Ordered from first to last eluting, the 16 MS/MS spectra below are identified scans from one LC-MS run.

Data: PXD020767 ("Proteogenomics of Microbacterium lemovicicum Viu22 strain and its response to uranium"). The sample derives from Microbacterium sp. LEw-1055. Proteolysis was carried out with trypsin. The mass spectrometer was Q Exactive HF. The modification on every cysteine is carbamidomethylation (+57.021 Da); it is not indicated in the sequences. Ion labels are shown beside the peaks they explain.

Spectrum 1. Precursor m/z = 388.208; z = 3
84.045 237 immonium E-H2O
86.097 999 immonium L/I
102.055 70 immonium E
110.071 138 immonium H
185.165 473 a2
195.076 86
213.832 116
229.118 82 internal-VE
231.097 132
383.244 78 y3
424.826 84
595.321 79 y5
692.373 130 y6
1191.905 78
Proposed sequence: LVEEPPDHVK (prob. 0.90)
Share of listed intensity explained: 82%
Stretches of unproven order: L1-E4, P6-D7, H8-K10

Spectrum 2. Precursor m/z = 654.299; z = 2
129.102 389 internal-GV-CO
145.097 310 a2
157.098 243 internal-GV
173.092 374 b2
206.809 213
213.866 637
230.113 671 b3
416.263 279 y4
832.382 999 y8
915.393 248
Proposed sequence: TAGVM(ox)GEDDAVAR (prob. 0.90)
Share of listed intensity explained: 75%
Stretches of unproven order: T1-A2, V4-M5, G6-D9, A10-R13

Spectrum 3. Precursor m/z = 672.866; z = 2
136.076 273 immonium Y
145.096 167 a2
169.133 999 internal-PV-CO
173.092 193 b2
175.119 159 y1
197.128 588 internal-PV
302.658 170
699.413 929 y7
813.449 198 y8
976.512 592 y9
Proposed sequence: TAPVYNPATGVVR (prob. 0.90)
Share of listed intensity explained: 96%
Stretches of unproven order: T1-A2, P3-V4, P7-V12

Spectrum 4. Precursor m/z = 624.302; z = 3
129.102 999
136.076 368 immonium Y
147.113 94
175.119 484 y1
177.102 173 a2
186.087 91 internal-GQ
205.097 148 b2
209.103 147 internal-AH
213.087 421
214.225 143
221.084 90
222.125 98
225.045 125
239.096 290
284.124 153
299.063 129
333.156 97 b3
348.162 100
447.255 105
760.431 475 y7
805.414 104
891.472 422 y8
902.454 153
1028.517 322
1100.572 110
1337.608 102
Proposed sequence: FGQYFEAHMGAESIKR (prob. 0.90)
Share of listed intensity explained: 40%
Stretches of unproven order: F1-G2, Y4-H8, G10-K15

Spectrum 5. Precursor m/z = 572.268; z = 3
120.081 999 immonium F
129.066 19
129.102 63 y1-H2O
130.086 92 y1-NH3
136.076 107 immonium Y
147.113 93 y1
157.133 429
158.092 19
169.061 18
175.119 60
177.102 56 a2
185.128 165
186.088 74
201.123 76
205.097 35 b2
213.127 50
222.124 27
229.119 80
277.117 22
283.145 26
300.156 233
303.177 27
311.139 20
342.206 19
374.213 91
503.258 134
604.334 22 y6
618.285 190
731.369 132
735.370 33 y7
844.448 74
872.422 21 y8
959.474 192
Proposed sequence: FGQYFEAHMGAESIK (prob. 0.90)
Share of listed intensity explained: 41%
Stretches of unproven order: F1-G2, Q3-A7, G10-I14

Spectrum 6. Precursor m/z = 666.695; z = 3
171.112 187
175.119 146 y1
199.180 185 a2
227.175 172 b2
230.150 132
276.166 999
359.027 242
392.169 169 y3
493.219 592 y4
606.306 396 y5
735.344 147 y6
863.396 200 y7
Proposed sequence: ILLKGDLPSPTQEITGCR (prob. 0.90)
Share of listed intensity explained: 56%
Stretches of unproven order: L3-T11, G16-C17

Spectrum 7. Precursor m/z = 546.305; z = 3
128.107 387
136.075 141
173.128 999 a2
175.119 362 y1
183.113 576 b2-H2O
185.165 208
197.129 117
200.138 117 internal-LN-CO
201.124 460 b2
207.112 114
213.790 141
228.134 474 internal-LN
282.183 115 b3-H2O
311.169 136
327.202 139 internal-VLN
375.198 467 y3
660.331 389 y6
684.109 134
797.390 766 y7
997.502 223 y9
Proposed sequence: VTVLNLTVHAVDAER (prob. 0.90)
Share of listed intensity explained: 79%
Stretches of unproven order: V1-T2, V3-L6, T7-V8, A10-D12, A13-E14

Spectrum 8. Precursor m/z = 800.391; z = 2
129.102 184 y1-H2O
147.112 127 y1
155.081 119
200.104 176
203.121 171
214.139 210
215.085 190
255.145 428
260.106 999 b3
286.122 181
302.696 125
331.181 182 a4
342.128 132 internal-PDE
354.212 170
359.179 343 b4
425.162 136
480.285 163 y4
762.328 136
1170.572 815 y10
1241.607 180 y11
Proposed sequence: AGMVAPDETTFAYVK (prob. 0.90)
Share of listed intensity explained: 60%
Stretches of unproven order: A1-M3, P6-F11, A12-V14

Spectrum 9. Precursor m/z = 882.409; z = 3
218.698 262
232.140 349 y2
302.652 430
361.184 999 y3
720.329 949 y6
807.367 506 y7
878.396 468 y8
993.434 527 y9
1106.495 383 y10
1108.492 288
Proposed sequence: VGDEFVAHSPEGAATALDASPFDEGR (prob. 0.90)
Share of listed intensity explained: 81%
Stretches of unproven order: V1-A16, P21-D23, G25-R26

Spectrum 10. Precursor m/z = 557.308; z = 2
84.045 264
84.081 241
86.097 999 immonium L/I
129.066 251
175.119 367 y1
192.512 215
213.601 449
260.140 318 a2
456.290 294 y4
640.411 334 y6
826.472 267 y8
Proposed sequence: TWADLAPLAR (prob. 0.90)
Share of listed intensity explained: 64%
Stretches of unproven order: T1-W2, A3-D4, L5-A6, P7-A9

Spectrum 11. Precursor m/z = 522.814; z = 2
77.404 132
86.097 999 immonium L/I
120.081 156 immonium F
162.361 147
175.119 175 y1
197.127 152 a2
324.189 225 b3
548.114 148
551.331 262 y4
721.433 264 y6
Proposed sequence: (pyro)-QIVGLFTKR (prob. 0.90)
Share of listed intensity explained: 84%
Stretches of unproven order: Q1-V3, G4-L5, F6-K8

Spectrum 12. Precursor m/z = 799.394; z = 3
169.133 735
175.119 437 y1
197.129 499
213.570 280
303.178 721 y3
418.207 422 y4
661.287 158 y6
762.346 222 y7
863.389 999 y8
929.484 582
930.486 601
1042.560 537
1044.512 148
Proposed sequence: VKELVEDIDFTMLTTQDDAGR (prob. 0.90)
Share of listed intensity explained: 47%
Stretches of unproven order: V1-L13, Q16-D17, A19-G20

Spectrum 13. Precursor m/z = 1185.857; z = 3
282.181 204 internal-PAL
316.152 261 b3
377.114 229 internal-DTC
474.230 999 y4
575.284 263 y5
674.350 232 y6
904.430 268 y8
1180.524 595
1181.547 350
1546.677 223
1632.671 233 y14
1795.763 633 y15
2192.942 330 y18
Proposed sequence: TVDTCAGEFPALTPYHYSSYDFETEVTPSDR (prob. 0.90)
Share of listed intensity explained: 76%
Stretches of unproven order: T1-D3, T4-T13, P14-H16, S18-E23, T24-E25, P28-R31

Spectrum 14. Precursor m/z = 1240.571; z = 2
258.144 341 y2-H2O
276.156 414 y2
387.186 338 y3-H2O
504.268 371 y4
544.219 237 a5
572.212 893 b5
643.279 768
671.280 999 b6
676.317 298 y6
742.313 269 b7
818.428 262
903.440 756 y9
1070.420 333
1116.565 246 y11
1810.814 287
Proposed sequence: GDFDHVAEQAFFNVGGIGDVEEK (prob. 0.90)
Share of listed intensity explained: 76%
Stretches of unproven order: G1-H5, E8-F12, N13-V14, G15-I17, G18-D19, V20-E21, E22-K23

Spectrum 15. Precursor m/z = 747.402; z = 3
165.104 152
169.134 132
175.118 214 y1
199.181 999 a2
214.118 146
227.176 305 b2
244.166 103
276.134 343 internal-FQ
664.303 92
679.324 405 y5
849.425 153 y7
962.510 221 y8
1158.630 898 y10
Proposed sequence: IIFQLNDTHPVIAVPEFMR (prob. 0.90)
Share of listed intensity explained: 85%
Stretches of unproven order: F3-H9, P10-V11, A13-V14, P15-M18

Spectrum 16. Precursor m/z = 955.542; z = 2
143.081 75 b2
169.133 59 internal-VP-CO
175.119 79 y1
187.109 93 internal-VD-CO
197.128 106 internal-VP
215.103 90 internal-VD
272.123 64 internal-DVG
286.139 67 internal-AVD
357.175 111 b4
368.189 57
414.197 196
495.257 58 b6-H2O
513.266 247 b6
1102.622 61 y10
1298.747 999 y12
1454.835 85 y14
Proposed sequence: AAVDVGVPVPVLAASLFER (prob. 0.90)
Share of listed intensity explained: 90%
Stretches of unproven order: V3-D4, P8-V9, P10-E18